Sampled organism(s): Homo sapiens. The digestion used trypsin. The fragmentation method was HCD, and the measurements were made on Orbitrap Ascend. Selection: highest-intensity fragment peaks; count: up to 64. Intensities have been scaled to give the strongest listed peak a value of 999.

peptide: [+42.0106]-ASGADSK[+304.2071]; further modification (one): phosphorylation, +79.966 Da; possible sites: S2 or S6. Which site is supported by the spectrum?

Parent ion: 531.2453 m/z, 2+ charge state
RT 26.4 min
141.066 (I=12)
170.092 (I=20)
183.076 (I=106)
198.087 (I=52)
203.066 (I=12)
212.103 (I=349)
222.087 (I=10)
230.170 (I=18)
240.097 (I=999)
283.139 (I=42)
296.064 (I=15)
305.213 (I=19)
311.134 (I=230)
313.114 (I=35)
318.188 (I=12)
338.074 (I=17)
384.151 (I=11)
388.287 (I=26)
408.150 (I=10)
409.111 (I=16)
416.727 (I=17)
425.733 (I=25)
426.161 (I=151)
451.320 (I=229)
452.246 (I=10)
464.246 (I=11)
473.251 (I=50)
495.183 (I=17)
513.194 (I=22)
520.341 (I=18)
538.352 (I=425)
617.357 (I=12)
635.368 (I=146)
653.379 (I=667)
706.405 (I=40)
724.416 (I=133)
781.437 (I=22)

The ion evidence from y2 at 538.352, y3 at 653.379 and y4 at 724.416 matches a modified S2 and not a modification on S6. The peptide is [+42.0106]-AS[+79.9663]GADSK[+304.2071], with the modification on S2.

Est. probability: 0.99
Interpreted peaks: b2-H3PO4 = 183.08, DS internal = 203.07, b3-H3PO4 = 240.10, S[+79.9663]GA internal = 296.06, whole tag = 305.21, b4-H3PO4 = 311.13, b3 = 338.07, b4 = 409.11, y6-H3PO4^2+ = 425.73, b5-H3PO4 = 426.16, y1 = 451.32, b6-H3PO4 = 513.19, y2-H2O = 520.34, y2 = 538.35, y3-H2O = 635.37, y3 = 653.38, y4-H2O = 706.41, y4 = 724.42, y5 = 781.44